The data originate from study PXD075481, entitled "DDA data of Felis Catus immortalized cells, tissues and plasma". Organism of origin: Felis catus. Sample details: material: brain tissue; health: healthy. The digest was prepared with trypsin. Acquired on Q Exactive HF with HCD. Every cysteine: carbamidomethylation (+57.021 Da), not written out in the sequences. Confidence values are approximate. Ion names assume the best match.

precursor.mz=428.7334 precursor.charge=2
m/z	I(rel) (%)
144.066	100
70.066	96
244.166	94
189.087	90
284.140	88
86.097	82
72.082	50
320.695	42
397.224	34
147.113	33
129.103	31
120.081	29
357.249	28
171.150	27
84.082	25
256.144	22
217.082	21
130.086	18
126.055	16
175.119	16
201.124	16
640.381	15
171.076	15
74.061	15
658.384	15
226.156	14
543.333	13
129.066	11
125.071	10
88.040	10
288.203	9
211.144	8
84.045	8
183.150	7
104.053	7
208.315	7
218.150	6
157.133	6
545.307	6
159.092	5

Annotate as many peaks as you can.
y1 +K at 147.113 | y2 +P at 244.166 | y3 +L at 357.249 | y4 +W at 543.333 | y5 +P at 640.381 | y5++ at 320.695 | b2 +DT at 217.082 | y1-H2O at 129.103 | y1-NH3 at 130.086 | y2-H2O at 226.156 | a1 at 88.040 | a2 at 189.087 | internal LP-CO at 183.150 | internal LP at 211.144 | internal PW-CO at 256.144 | internal PW at 284.140 | internal PWL at 397.224 | immonium P at 70.066 | immonium T at 74.061 | immonium K-NH3 at 84.082 | immonium L/I at 86.097 | immonium W at 159.092

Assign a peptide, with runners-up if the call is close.
DTPWLPK - 0.99

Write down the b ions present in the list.
b2.

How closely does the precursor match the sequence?
The calculated m/z equals 428.7318; accordingly, the error equals +3.7 ppm.

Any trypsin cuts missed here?
None were missed.